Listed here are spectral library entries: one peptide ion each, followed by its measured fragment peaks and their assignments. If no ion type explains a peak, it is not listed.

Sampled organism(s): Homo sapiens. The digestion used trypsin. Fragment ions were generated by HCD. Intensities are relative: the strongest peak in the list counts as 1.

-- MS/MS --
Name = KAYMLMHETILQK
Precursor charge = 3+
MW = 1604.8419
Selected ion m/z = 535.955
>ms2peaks
999.522 0.125 y8 / 868.491 0.258 y7 / 739.378 0.305 y12++ / 738.371 0.195 b6 / 731.437 0.274 y6
703.861 0.231 y11++ / 622.331 0.130 y10++ / 609.805 0.130 b10++ / 607.329 0.161 b5 / 602.389 0.160 y5
556.810 0.097 y9++ / 553.262 0.383 b9++ / 544.752 0.270 b9-NH3++ / 544.260 0.205 b9-H2O++ / 530.281 0.411 parent-NH3+++
502.738 0.138 b8++ / 501.343 0.099 y4 / 500.269 0.100 y8++ / 438.216 0.102 b7++ / 434.748 0.229 y7++
388.256 0.143 y3 / 366.149 0.122 internal AYM / 295.111 0.127 internal YM / 275.172 0.125 y2 / 267.114 0.162 internal YM-CO
258.145 0.282 y2-NH3 / 257.161 0.199 y2-H2O / 235.108 0.198 internal AY / 207.113 0.185 internal AY-CO / 147.113 0.284 y1
136.076 0.192 imm. Y / 130.087 0.260 y1-NH3 / 129.103 1.000 y1-H2O / 110.072 0.489 imm. H
Conf.: 99%

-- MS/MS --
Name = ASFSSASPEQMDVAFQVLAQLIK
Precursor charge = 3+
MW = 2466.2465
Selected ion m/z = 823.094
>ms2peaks
1344.781 0.098 y12 / 1238.505 0.144 b12 / 1130.697 0.281 y10 / 1059.661 0.292 y9 / 915.495 0.111 y16++
912.592 0.268 y8 / 895.564 0.099 y8-NH3 / 784.532 0.333 y7 / 685.463 0.453 y6 / 638.275 0.093 b7
620.266 0.124 b7-H2O / 601.228 0.263 internal PEQMD / 572.376 0.325 y5 / 551.245 0.098 b6 / 533.234 0.098 b6-H2O
501.339 0.139 y4 / 373.281 0.116 y3 / 355.162 0.151 internal PEQ / 313.187 0.117 internal LAQ / 288.134 0.110 b3-H2O
276.134 0.182 internal FQ / 260.197 0.157 y2 / 228.134 0.105 internal QV / 227.103 0.101 internal PE / 147.113 0.420 y1
130.087 0.250 y1-NH3 / 129.103 0.135 y1-H2O / 120.081 1.000 imm. F / 101.071 0.104 imm. Q
Conf.: 99%